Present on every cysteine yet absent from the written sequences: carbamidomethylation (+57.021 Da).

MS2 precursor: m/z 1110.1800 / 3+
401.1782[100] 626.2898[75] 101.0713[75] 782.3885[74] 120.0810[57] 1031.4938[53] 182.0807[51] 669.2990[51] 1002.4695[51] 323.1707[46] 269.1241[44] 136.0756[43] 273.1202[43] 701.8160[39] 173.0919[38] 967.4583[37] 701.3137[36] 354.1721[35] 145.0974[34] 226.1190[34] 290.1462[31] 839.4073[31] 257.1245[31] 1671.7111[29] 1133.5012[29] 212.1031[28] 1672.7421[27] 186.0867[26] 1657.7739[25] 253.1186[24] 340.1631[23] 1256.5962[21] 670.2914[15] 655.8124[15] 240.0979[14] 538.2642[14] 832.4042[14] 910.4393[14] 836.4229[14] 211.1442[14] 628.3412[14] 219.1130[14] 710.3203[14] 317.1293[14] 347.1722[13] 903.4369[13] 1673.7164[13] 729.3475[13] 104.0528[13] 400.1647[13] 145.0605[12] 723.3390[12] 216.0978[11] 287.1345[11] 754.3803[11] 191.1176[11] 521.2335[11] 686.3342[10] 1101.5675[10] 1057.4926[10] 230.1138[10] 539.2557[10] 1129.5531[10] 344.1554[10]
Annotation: b4 = 401.1782, b6 = 626.2898, imm. Q = 101.0713, imm. F = 120.0810, y1 = 182.0807, int PQP = 323.1707, int ATN-H2O = 269.1241, imm. Y = 136.0756, b3 = 273.1202, b9 = 967.4583, y3 = 354.1721, int PGA = 226.1190, int GAT-H2O = 212.1031, y2 = 253.1186, y6 = 670.2914, int PPGATN = 538.2642, b8 = 836.4229, int MGQ = 317.1293, int QFA = 347.1722, imm. M = 104.0528, b2 = 145.0605, b7 = 723.3390, int ATN = 287.1345, y5-H2O = 521.2335, int GAT = 230.1138, y5 = 539.2557, int SQQ = 344.1554
Peptide matches:
#1 SGQQPQPLMSQQFAQPPGATNMIGYMGQTAY with an M+1 precursor (medium)
#2 SGQQPQPLMSQQFAQ[+0.9840]PPGATNMIGYMGQTAY (very low)
The 1 Da shift has two readings: isotope or deamidation.
Taxon: Homo sapiens
Neutral mass: 3327.518 Da (M+1 peak)

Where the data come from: This sample is of Homo sapiens origin. Conditions of this sample: material: prostate tissue, formalin-fixed paraffin-embedded; method: Super-SILAC spike-in standard, SAX fractionation, Q Exactive; extract: whole cell protein extract, FASP digest. Precursors were fragmented using HCD.